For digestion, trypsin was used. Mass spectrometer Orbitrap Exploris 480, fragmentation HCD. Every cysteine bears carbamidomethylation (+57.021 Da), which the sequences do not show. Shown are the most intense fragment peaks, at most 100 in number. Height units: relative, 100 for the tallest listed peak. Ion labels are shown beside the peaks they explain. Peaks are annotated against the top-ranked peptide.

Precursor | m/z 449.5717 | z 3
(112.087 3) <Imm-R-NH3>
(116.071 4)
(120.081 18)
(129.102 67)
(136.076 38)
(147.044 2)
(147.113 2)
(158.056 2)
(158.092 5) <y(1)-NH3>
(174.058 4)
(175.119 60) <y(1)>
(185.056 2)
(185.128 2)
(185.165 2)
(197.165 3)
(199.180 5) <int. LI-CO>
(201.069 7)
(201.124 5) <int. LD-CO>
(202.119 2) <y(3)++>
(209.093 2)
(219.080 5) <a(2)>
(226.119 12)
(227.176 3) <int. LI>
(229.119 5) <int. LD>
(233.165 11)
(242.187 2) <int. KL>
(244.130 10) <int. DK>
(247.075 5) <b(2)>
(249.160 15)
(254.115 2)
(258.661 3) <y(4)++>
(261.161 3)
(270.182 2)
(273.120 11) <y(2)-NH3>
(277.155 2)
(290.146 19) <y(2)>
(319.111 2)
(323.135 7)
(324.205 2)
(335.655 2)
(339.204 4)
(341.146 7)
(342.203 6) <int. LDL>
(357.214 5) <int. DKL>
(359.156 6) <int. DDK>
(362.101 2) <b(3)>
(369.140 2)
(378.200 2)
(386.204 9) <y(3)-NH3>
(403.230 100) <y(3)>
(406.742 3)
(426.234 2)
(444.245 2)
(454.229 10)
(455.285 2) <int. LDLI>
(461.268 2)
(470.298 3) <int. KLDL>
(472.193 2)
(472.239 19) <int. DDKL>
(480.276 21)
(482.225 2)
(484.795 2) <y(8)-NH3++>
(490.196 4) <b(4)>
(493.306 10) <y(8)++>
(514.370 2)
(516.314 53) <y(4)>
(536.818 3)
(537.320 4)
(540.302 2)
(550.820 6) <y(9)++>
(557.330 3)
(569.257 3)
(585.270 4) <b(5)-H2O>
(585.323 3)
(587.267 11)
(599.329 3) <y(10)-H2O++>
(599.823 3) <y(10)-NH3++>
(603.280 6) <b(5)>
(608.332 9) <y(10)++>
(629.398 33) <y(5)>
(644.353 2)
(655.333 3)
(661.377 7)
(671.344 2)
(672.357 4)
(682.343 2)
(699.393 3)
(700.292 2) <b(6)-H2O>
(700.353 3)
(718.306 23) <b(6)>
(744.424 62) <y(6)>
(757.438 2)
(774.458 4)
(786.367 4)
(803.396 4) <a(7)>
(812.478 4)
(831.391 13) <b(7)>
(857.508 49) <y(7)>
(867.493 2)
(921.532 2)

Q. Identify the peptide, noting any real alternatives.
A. MDDKLDLILDR [99%]

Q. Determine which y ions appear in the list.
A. y1, y2, y3, y4, y5, y6, y7, y8, y9 and y10.

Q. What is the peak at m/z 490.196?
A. The peak at m/z 490.196 is assigned to b(4), which represents the first 4 residues (MDDK), charge 1+.

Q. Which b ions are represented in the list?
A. b2, b3, b4, b5, b6 and b7.

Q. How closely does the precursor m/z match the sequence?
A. Against the calculated m/z of 449.5710, the error is +1.6 ppm.